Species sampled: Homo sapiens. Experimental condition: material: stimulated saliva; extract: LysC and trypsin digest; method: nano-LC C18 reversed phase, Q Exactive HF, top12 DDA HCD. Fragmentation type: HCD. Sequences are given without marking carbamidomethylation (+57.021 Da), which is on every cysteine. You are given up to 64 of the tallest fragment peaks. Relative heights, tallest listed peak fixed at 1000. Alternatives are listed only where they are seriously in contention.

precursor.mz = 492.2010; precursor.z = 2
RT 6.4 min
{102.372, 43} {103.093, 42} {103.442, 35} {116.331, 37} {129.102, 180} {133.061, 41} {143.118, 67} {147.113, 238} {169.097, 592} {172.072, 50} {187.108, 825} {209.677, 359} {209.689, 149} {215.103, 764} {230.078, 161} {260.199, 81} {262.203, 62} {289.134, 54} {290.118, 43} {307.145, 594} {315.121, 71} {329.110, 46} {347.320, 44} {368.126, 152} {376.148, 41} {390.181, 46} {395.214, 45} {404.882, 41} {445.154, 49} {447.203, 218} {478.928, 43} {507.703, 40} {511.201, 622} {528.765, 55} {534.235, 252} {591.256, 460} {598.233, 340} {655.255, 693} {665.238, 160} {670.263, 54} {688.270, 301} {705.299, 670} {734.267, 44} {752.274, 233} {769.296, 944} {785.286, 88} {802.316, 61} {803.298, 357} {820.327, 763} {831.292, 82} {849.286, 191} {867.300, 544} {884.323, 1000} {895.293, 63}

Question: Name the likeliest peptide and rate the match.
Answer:
1. VDNGSGM(ox)CK (99%)

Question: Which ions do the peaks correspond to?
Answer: {"129.102": "y1-H2O+", "147.113": "y1+", "172.072": "int NG", "187.108": "a2+", "215.103": "b2+", "230.078": "int DN", "289.134": "y2-H2O+", "290.118": "y2-NH3+", "307.145": "y2+", "376.148": "y7-H2O++", "390.181": "y3-CH4SO+", "447.203": "y4-CH4SO+", "511.201": "y4+", "534.235": "y5-CH4SO+", "591.256": "y6-CH4SO+", "598.233": "y5+", "655.255": "y6+", "705.299": "y7-CH4SO+", "752.274": "y7-NH3+", "769.296": "y7+", "820.327": "y8-CH4SO+", "867.300": "y8-NH3+", "884.323": "y8+"}

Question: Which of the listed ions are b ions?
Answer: b2.

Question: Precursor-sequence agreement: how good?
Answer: The error is +2.7 ppm, given a calculated m/z of 492.1997.